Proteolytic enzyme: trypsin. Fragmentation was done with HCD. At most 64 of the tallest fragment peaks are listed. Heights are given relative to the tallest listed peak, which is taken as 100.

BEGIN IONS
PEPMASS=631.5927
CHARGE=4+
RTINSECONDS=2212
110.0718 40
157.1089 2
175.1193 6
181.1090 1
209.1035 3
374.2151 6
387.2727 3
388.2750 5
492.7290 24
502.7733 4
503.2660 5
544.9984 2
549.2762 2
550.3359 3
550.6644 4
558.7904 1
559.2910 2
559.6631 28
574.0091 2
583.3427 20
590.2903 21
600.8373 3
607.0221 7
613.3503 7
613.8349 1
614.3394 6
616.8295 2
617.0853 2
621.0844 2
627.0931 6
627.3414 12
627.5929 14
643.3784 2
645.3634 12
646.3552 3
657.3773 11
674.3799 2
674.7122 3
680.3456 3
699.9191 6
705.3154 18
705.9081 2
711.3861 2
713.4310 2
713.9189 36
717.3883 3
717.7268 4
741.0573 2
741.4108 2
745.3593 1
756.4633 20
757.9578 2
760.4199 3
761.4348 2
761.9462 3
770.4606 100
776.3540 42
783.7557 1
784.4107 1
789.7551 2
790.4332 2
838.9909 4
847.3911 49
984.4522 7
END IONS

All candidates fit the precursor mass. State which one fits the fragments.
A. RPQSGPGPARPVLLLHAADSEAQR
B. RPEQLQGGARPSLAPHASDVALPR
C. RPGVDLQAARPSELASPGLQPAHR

A. Matched b and y ion counts: 25 for A, 3 for B and 3 for C.

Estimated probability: 99%
Fragment ions: 110.0718 Imm-H, 157.1089 y1-H2O, 175.1193 y1, 181.1090 int. HA-CO, 209.1035 int. HA, 374.2151 y3, 492.7290 y9 2+, 502.7733 b10 2+, 549.2762 y10 2+, 559.6631 b16 3+, 583.3427 b17 3+, 590.2903 y5, 600.8373 b12 2+, 607.0221 b18 3+, 627.0931 precursor-H2O 4+, 627.3414 precursor-NH3 4+, 627.5929 precursor-NH3 4+ 13C, 645.3634 b19 3+, 657.3773 b13 2+, 674.3799 b20 3+, 674.7122 b20 3+ 13C, 680.3456 b7, 705.3154 y6, 713.9189 b14 2+, 717.3883 b21 3+, 717.7268 b21 3+ 13C, 760.4199 y14 2+, 761.9462 b15-NH3 2+, 770.4606 b15 2+, 776.3540 y7, 783.7557 b23 3+, 789.7551 y23 3+, 838.9909 b16 2+, 847.3911 y8, 984.4522 y9